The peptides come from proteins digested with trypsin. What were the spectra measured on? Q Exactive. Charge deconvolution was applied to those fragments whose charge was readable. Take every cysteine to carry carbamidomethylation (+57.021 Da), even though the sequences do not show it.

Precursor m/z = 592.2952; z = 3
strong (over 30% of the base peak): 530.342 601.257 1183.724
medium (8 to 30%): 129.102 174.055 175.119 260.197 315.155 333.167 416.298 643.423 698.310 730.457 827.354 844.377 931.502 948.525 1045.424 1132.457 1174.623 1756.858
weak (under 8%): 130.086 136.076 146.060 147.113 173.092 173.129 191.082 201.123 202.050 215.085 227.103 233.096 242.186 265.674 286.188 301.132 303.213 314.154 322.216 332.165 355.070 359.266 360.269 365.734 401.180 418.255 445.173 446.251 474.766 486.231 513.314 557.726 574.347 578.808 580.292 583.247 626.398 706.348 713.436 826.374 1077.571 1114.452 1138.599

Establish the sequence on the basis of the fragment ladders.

With m/z 592.2952 and charge 3+, the precursor has a neutral mass of 1773.864 Da.

y series read C-terminus first; origin at water plus a proton (19.018):
y1 175.119: +156.101 = R
y2 303.213: +128.094 = K
y3 416.298: +113.085 = L/I
y4 530.342: +114.044 = N
y5 643.423: +113.081 = L/I
y6 730.457: +87.034 = S
y? 948.525: +218.068 = a gap (could be A + M(+15.99), or M + S, in either order)
y? 1077.571: +129.046 = E
y? 1174.623: +97.052 = P
Interval from the last y ion to the full peptide (MH+): 600.25 = a gap of unknown composition

Start at 1.007 (a proton) and follow the b series from the N-terminus:
b? 486.231: +485.224 = a gap of unknown composition
b? 601.257: +115.026 = D
b? 698.310: +97.053 = P
b? 827.354: +129.044 = E
b? 1045.424: +218.070 = a gap (could be A + M(+15.99), or M + S, in either order)
b? 1132.457: +87.033 = S

From these steps alone: {485.224}DPE{218.070}SLNLKR. Mass does not tell L from I, so L stands for either.

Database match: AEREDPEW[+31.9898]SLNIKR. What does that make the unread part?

485.224 = AERE (calculated 485.223)
218.070 = W[+31.9898] (calculated 218.069)
Whole peptide: calculated 1773.865 Da, measured 1773.864.

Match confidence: good, 90%
Fragment assignments: a_2 173.092; internal-SL-CO 173.129; y_1 175.119; internal-SL 201.123; internal-PE 227.103; internal-IK 242.186; y_4 2+ 265.674; y_2-NH3 286.188; b_5 2+ 301.132; y_2 303.213; y_5 2+ 322.216; y_6 2+ 365.734; internal-RED 401.180; y_3 416.298; internal-PEW[+31.9898] 445.173; y_7 2+ 474.766; b_4 486.231; y_4-NH3 513.314; y_4 530.342; b_9-H2O 2+ 557.726; y_9-H2O 2+ 578.808; b_5-H2O 583.247; b_5 601.257; y_5-NH3 626.398; y_5 643.423; b_6 698.310; y_6-NH3 713.436; y_6 730.457; b_7 827.354; y_7-NH3 931.502; y_7 948.525; b_8 1045.424; y_8 1077.571; b_9-H2O 1114.452; b_9 1132.457; y_9 1174.623